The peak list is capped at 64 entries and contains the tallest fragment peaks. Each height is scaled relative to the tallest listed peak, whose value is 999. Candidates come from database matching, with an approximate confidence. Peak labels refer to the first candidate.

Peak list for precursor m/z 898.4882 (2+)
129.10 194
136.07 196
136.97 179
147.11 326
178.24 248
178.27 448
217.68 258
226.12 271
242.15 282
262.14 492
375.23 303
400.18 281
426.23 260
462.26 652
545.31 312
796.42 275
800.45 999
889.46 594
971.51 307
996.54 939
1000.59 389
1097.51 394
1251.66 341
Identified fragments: 147.11 y1 | 262.14 y2 | 375.23 y3 | 462.26 y4 | 800.45 y7 | 1251.66 y11 | 545.31 b5 | 796.42 b7 | 996.54 b9 | 129.10 y1-H2O | 226.12 int. PQ | 426.23 int. SLPQ
Suggested sequence: FGIQVNHSLPQISIDK
Est. probability: 90%
Elemental formula: C81H130N22O24 | Mass error: -0.5 ppm | Bonds covered: 7 of 15 | Neutral mass: 1794.962 Da | Stretches of unproven order: F1-V5, N6-H7, S8-L9, P10-I12

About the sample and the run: Sample details: organism: Saccharomyces cerevisiae. Protease for the digest: trypsin. Ion dissociation was performed by HCD.